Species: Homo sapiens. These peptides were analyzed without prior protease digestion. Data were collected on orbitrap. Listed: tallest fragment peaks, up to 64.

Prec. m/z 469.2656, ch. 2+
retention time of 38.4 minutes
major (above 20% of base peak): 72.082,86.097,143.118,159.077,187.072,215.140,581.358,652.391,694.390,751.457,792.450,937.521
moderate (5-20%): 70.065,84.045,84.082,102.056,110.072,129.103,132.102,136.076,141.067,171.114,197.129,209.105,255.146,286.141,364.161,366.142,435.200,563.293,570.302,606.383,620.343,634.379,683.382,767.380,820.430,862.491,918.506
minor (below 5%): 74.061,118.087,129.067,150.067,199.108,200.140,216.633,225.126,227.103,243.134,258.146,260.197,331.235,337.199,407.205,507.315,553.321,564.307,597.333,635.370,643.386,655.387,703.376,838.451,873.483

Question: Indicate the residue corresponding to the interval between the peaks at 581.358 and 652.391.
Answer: Observed 71.033, residue mass 71.037, matched to alanine (A).

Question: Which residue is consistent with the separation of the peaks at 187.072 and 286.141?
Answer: For a gap of 99.069, the match is valine (V), with residue mass 99.068.

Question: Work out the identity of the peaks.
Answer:
118.087 → y1 +V
255.146 → y2 +H
581.358 → y5 +GRL
652.391 → y6 +A
751.457 → y7 +V
187.072 → b2 +GE
286.141 → b3 +V
570.302 → b6 +AGR
683.382 → b7 +L
635.370 → y6-NH3
862.491 → y8-H2O
159.077 → a2
258.146 → a3
655.387 → a7
937.521 → parent
129.067 → internal AG
143.118 → internal VA-CO
171.114 → internal VA
72.082 → imm. V
84.045 → imm. E-H2O
86.097 → imm. L/I
102.056 → imm. E
110.072 → imm. H

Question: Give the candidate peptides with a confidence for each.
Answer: GEVAGRLHV
Probability: 99%

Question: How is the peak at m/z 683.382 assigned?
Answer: What appears at m/z 683.382 is b7, namely the first 7 residues (GEVAGRL), charge 1+.

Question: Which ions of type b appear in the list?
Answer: b2, b3, b6 and b7.

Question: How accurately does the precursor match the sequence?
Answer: Taking 469.2643 as the calculated m/z, the error equals +2.7 ppm.

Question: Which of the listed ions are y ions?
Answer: y1, y2, y5, y6 and y7.